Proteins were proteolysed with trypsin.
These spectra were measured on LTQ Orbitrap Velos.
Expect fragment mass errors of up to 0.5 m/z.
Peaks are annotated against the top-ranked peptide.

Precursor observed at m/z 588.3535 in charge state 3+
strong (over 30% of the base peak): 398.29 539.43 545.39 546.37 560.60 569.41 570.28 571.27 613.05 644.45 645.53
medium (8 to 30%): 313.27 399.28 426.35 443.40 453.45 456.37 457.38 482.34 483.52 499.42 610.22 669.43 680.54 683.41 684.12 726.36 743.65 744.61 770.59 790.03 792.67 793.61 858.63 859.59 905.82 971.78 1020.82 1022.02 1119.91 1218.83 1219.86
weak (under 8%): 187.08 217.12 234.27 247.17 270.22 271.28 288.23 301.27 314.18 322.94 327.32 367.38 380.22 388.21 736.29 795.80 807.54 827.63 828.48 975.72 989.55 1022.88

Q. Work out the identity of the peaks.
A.
301.27  y3 +PGK
398.29  y4 +P
545.39  y5 +F
644.45  y6 +V
322.94  y6²⁺
743.65  y7 +V
858.63  y8 +D
971.78  y9 +L
613.05  y12²⁺ +GPV
669.43  y13²⁺ +I
726.36  y14²⁺ +I
790.03  y15²⁺ +Q
313.27  b3 +IAQ
426.35  b4 +I
539.43  b5 +I
270.22  b5²⁺
792.67  b8 +GPV
453.45  b9²⁺ +L
1020.82  b10 +D
560.60  b11²⁺ +V
1218.83  b12 +V
610.22  b12²⁺
683.41  b13²⁺ +F
380.22  y4-H2O
399.28  y4 M+1
546.37  y5 M+1
645.53  y6 M+1
859.59  y8 M+1
1022.02  b10 M+1
1219.86  b12 M+1

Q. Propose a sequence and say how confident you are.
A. IAQIIGPVLDVVFPPGK [very strong]

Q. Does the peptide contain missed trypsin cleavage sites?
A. Missed cleavages: none.